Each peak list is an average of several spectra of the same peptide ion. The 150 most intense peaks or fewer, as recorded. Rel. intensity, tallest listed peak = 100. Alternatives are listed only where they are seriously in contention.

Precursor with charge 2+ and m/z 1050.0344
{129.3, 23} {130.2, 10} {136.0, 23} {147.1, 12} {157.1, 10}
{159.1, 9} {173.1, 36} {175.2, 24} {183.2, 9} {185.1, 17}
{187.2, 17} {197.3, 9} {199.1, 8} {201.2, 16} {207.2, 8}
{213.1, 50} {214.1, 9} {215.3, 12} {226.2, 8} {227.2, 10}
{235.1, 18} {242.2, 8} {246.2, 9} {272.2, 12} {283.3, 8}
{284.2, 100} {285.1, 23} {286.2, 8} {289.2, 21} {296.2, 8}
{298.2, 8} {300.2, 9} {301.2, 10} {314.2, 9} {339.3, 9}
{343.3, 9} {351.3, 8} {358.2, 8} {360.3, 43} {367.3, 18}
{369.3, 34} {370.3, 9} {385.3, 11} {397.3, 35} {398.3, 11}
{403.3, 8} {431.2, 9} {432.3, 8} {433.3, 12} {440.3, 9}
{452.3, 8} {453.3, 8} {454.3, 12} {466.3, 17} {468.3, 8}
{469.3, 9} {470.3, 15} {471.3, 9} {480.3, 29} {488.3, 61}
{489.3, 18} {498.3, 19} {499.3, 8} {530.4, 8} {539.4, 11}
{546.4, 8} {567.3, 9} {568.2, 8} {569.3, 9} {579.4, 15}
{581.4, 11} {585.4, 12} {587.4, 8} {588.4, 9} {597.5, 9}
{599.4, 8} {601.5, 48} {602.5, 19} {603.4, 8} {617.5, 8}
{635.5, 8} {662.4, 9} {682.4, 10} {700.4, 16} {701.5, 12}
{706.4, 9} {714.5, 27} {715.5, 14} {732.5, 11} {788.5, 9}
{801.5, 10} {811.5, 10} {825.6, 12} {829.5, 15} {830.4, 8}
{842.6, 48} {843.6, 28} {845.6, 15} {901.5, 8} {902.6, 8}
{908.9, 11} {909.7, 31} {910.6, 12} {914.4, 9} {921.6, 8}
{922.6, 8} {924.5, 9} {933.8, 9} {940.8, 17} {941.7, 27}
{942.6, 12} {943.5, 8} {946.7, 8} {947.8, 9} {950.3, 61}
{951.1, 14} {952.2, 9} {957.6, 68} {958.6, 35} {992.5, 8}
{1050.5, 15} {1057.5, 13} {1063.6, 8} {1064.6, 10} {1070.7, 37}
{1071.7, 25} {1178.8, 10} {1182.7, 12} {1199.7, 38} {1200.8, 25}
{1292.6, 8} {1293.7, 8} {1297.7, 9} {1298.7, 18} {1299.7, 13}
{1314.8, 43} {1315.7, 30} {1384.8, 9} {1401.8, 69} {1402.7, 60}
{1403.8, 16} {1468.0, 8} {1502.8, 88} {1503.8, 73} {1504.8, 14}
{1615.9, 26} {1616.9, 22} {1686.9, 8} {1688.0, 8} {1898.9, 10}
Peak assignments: 175.2 y1 +R, 289.2 y2 +N, 360.3 y3 +A, 488.3 y4 +Q, 601.5 y5 +L, 714.5 y6 +L, 842.6 y7 +Q, 957.6 y8 +D, 1070.7 y9 +I, 1199.7 y10 +E, 1314.8 y11 +D, 1401.8 y12 +S, 1502.8 y13 +T, 1615.9 y14 +L, 1686.9 y15 +A, 901.5 y16++ +D, 1898.9 y17 +P, 950.3 y17++, 201.2 b2 +TV, 298.2 b3 +P, 597.5 b6 +DAL, 272.2 y2-NH3, 343.3 y3-NH3, 470.3 y4-H2O, 825.6 y7-NH3, 1182.7 y10-NH3, 1297.7 y11-NH3, 183.2 b2-H2O, 466.3 b5-H2O, 579.4 b6-H2O, 173.1 a2, 385.3 a4, 569.3 a6, 489.3 y4 isotope, 602.5 y5 isotope, 715.5 y6 isotope, 843.6 y7 isotope, 958.6 y8 isotope, 1071.7 y9 isotope, 1200.8 y10 isotope, 1315.7 y11 isotope, 1402.7 y12 isotope, 1503.8 y13 isotope, 1616.9 y14 isotope, 1688.0 y15 isotope
Assignment: TVPDALTSDEIDQLLQANR (confidence 99%)
Mods: none | Chemical formula: C88H147N25O34 | Bond coverage: 17 of 18

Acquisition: In terms of species, the sample is from Zea mays. Ions fragmented via HCD. Fragment masses are of low resolution, good to about 0.5 m/z.